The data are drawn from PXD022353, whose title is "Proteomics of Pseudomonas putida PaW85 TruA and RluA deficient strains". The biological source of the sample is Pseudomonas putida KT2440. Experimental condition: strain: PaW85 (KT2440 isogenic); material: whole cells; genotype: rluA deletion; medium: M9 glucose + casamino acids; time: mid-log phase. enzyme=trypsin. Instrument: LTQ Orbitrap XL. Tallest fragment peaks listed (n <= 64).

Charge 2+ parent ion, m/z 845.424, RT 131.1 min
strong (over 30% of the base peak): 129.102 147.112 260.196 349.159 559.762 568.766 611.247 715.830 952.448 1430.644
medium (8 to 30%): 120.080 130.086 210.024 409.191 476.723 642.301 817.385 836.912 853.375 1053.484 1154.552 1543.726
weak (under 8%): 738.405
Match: RHDSDELVTTFELK
Match confidence: 0.99
Chemical formula: C73H116N20O26; Calculated monoisotopic mass: 1688.8370 Da; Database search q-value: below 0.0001; From protein: Aconitate hydratase B (acnB, Q88KF1); Residues: 318-331; Species: Pseudomonas putida; Stretches of unproven order: R1-D3, S4-D5, E6-L7, F11-E12
Interpreted peaks: 260.196 y2; 1430.644 b12; 147.112 y1; 129.102 y1-H2O; 952.448 b8; 568.766 b10-H2O(2+); 715.830 b12(2+); 611.247 b5; 836.912 precursor-NH3(2+); 120.080 immonium F; 409.191 b3; 130.086 y1-NH3; 476.723 b8(2+); 1543.726 b13; 642.301 b11-H2O(2+); 1154.552 b10; 1053.484 b9; 853.375 b7; 738.405 y6